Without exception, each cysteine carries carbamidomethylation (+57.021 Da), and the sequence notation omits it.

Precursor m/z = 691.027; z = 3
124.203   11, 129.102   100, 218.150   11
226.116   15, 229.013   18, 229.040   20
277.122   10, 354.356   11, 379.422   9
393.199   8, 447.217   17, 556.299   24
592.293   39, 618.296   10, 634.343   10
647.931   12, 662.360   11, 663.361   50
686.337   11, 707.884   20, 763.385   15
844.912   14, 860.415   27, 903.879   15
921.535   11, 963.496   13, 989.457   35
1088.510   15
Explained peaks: 989.457 y9, 860.415 y8, 556.299 b5, 447.217 y4, 763.385 b14^2+, 1088.510 y10, 218.150 y2, 393.199 y7-H2O^2+
Putative IDs: {"KEAQVKVAEVEGEQVDNKA": 0.90}
Molecular formula: C87H147N25O33
Share of listed intensity explained: 27%
Cleavages seen: 7 of 18
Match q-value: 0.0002
Source protein: Mitochondrial proton/calcium exchanger protein (LETM1, O95202)
Protein positions: 446-464
Protein's organism: Homo sapiens
Measured neutral mass: 2070.059 Da

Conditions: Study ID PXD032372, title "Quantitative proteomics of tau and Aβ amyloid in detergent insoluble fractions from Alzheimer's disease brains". Sample from Homo sapiens. Recorded for this sample: material: frontal cortex; clinical group: Alzheimer's disease. The proteins underwent Lys-N digestion. MS instrument: Orbitrap Eclipse | fragmentation: HCD.